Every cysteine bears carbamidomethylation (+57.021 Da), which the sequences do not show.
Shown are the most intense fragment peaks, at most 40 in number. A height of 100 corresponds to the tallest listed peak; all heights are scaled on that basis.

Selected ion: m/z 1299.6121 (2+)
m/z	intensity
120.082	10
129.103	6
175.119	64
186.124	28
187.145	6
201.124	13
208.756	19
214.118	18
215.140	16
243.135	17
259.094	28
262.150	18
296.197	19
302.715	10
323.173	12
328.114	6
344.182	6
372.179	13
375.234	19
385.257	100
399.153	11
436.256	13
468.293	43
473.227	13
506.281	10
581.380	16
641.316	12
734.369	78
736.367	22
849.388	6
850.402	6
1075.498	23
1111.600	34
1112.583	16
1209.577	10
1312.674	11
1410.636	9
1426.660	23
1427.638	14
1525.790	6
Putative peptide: no reliable match

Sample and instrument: The sample under study is from Neurospora crassa. The sample: strain: FGSC 2489; genotype: wild type; medium: Vogel's salts, pre-grown on 2% sucrose; treatment: D-galacturonic acid + L-rhamnose; dose: 1 mM each; time: 2 minute; extract: IMAC phosphopeptide enrichment. The mass spectrometer used for acquisition was Q Exactive.